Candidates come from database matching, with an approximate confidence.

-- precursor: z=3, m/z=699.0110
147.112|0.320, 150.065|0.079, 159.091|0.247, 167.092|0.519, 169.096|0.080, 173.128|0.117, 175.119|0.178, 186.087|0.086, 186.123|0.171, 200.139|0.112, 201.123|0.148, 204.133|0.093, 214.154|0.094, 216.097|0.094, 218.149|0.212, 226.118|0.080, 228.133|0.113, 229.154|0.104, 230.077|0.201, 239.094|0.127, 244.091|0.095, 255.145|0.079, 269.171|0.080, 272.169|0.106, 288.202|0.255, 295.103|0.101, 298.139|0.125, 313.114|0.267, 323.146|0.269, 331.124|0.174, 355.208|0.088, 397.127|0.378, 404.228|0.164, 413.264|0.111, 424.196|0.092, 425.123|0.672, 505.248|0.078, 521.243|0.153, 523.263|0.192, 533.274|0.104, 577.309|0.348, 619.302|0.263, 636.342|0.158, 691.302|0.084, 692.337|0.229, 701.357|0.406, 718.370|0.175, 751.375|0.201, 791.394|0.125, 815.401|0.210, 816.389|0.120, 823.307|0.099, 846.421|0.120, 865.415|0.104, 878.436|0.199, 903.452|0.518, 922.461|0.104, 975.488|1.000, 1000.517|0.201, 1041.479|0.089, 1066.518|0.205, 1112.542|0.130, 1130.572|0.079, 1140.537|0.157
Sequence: [Carbamidomethyl]-HQTVLDNTEGKNPAEWAK [0.50]; or H[Carbamidomethyl]QTVLDNTEGKNPAEWAK [0.20]
The peaks do not settle the modification site.
Measured neutral mass: 2094.011 Da
Fragment assignments, assuming the first:
147.112|0.320 y1, 150.065|0.079 ?, 159.091|0.247 imm W, 167.092|0.519 a1, 169.096|0.080 ?, 173.128|0.117 ?, 175.119|0.178 ?, 186.087|0.086 ?, 186.123|0.171 ?, 200.139|0.112 y2-H2O, 201.123|0.148 y2-NH3, 204.133|0.093 ?, 214.154|0.094 ?, 216.097|0.094 ?, 218.149|0.212 y2, 226.118|0.080 ?, 228.133|0.113 ?, 229.154|0.104 ?, 230.077|0.201 ?, 239.094|0.127 ?, 244.091|0.095 ?, 255.145|0.079 ?, 269.171|0.080 ?, 272.169|0.106 ?, 288.202|0.255 ?, 295.103|0.101 ?, 298.139|0.125 int PAE, 313.114|0.267 int DNT-H2O, 323.146|0.269 b2, 331.124|0.174 int DNT, 355.208|0.088 ?, 397.127|0.378 ?, 404.228|0.164 y3, 413.264|0.111 ?, 424.196|0.092 b3, 425.123|0.672 ?, 505.248|0.078 b4-H2O, 521.243|0.153 ?, 523.263|0.192 b4, 533.274|0.104 y4, 577.309|0.348 ?, 619.302|0.263 ?, 636.342|0.158 b5, 691.302|0.084 ?, 692.337|0.229 ?, 701.357|0.406 y6, 718.370|0.175 ?, 751.375|0.201 b6, 791.394|0.125 ?, 815.401|0.210 y7, 816.389|0.120 ?, 823.307|0.099 ?, 846.421|0.120 ?, 865.415|0.104 b7, 878.436|0.199 y16-NH3 2+, 903.452|0.518 ?, 922.461|0.104 ?, 975.488|1.000 ?, 1000.517|0.201 y9, 1041.479|0.089 ?, 1066.518|0.205 ?, 1112.542|0.130 y10-NH3, 1130.572|0.079 ?, 1140.537|0.157 ?

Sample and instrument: Sample details: genotype: wild type; material: liver. The protein sample was treated with trypsin for digestion. For these spectra the fragmentation method was HCD.